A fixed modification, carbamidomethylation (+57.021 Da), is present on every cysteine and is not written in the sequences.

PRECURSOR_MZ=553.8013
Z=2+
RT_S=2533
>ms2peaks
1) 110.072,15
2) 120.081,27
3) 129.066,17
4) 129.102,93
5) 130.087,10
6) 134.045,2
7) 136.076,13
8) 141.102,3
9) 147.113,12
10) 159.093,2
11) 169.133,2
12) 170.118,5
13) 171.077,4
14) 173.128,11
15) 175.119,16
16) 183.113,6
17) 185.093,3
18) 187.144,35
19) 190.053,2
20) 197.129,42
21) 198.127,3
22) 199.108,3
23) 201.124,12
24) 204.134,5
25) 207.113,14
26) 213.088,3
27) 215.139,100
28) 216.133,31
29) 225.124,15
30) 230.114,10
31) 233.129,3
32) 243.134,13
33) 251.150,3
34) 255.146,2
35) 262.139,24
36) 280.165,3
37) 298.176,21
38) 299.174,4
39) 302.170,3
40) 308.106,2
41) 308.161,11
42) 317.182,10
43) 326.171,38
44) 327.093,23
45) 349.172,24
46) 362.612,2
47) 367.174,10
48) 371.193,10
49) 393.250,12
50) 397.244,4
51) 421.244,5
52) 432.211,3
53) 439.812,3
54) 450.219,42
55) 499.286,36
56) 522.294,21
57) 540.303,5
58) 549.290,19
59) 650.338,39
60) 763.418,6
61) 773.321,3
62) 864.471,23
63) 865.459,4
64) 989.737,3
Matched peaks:
134.045	y1
215.139	a2
225.124	b2-H2O
243.134	b2
262.139	y2
302.170	internal TVT
317.182	internal TSK
326.171	b3-H2O
349.172	y3
432.211	y4-H2O
450.219	y4
540.303	b5-H2O
549.290	y5
650.338	y6
763.418	y7
864.471	y8
Plausible peptides:
#1 EITLTVTSKD: 99%
Formula: C47H83N11O19; Monoisotopic mass: 1105.5867 Da; From protein: Probable helicase senataxin (SETX, Q7Z333); Protein positions: 2517-2526; Protein's organism: Homo sapiens; Precursor neutral mass: 1105.588 Da

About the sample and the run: Source organism: Homo sapiens. How were the ions fragmented? By HCD.